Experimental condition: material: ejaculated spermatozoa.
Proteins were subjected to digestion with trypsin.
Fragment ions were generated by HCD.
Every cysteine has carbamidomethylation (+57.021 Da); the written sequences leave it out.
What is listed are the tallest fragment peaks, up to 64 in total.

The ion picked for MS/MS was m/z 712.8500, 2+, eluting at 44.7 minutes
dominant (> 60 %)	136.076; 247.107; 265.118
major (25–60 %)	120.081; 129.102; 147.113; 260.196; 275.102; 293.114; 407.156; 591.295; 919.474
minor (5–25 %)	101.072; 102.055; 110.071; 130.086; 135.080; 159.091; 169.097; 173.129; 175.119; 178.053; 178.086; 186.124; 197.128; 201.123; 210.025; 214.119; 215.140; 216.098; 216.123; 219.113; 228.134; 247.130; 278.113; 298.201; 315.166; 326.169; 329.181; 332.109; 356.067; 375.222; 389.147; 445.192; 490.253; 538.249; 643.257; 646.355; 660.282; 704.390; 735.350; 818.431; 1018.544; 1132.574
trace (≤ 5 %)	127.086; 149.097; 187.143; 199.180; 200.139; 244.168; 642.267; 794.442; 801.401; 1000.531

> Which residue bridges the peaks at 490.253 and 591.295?
The distance between the peaks is 101.042, which fits the residue mass of threonine (T), 101.048.

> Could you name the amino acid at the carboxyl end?
Lysine, i.e. K.

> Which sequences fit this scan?
(ac)-SYNVTNLTDDLK
ID confidence: near certain

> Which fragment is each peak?
102.055 -> a1+, 129.102 -> y1-H2O+, 130.086 -> y1-NH3+, 136.076 -> immonium Y, 147.113 -> y1+, 173.129 -> VT-CO internal, 186.124 -> NV-CO internal, 187.143 -> LT-CO internal, 197.128 -> LT-H2O internal, 200.139 -> NL-CO internal, 201.123 -> VT internal, 214.119 -> NV internal, 215.140 -> LT internal, 216.098 -> TN internal, 228.134 -> NL internal, 260.196 -> y2+, 265.118 -> a2+, 275.102 -> b2-H2O+, 278.113 -> YN internal, 293.114 -> b2+, 315.166 -> NVT internal, 329.181 -> TNL internal, 332.109 -> TDD internal, 375.222 -> y3+, 389.147 -> b3-H2O+, 407.156 -> b3+, 445.192 -> LTDD internal, 490.253 -> y4+, 591.295 -> y5+, 704.390 -> y6+, 801.401 -> y7-NH3+, 818.431 -> y7+, 919.474 -> y8+, 1000.531 -> y9-H2O+, 1018.544 -> y9+, 1132.574 -> y10+

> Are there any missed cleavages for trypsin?
Missed sites: 0.

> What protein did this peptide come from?
Dynein axonemal heavy chain 8 (DNAH8, Q96JB1), residues 2849 to 2860.

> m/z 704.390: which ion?
For m/z 704.390, the assignment is y6+: the last 6 residues (LTDDLK), charge 1+.